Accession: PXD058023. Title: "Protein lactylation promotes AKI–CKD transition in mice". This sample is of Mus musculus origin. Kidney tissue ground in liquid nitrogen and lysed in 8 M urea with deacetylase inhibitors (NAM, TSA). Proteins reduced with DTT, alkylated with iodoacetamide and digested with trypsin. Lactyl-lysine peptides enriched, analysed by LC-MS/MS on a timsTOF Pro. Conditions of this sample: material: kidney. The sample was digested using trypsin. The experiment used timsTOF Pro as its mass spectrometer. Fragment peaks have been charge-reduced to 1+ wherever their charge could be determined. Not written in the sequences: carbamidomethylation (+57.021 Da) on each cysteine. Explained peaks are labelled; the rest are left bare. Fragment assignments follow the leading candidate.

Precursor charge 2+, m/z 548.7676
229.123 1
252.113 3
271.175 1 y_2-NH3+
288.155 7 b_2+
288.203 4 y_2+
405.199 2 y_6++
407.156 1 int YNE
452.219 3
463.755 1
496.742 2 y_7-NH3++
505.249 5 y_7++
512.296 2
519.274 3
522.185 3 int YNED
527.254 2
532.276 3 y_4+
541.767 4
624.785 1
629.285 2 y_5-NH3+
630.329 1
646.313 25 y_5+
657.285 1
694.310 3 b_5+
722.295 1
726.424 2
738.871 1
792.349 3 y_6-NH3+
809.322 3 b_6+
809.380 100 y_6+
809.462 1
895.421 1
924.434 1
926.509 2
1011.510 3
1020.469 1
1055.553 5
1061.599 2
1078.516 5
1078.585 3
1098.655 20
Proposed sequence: SK[Lactyl]YNEDIR (prob. 90%)
PTMs: lactylation on K2
Monoisotopic mass: 1095.5197 Da
Precursor error: +0.9 ppm
Backbone bonds with an ion: 6 of 7
Neutral mass: 1095.521 Da